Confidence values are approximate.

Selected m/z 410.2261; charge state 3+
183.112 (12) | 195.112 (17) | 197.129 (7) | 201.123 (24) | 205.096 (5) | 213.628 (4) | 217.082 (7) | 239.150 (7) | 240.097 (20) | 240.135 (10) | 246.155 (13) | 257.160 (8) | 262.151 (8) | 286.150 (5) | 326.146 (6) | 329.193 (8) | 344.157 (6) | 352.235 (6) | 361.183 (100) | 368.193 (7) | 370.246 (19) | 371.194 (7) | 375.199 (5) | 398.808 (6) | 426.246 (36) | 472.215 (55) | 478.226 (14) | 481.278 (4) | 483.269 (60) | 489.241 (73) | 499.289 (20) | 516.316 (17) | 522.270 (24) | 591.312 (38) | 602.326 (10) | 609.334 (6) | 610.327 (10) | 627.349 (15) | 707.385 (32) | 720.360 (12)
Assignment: KQLEQLQGER
Probability correct: 99%
Mods: none
Formula: C51H89N17O18
Precursor mass error: -0.6 ppm
Intensity explained: 49%
Source protein: Keratin, type II cytoskeletal 78 (KRT78, Q8N1N4)
Position in protein: 171-180
Species: Homo sapiens
Neutral mass: 1227.656 Da
Stretches of unproven order: K1-Q2, G8-R10
Peaks accounted for:
- b_2-H2O, 239.150
- b_2-NH3, 240.135
- b_2, 257.160
- y_2-H2O, 286.150
- y_3-NH3, 344.157
- b_3-H2O, 352.235
- y_3, 361.183
- b_3, 370.246
- internal QLE, 371.194
- y_4-NH3, 472.215
- b_4-H2O, 481.278
- y_4, 489.241
- b_4, 499.289
- y_5, 602.326
- b_5-H2O, 609.334
- b_5-NH3, 610.327
- b_5, 627.349

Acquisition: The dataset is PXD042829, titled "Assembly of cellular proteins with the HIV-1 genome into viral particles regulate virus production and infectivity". The sample derives from Homo sapiens. Experimental condition: strain: SupT1; material: Flag immunoprecipitate from cell lysate. The digestion used trypsin. The data come from Q Exactive. The software merged each recognised isotope cluster into one peak at charge 1.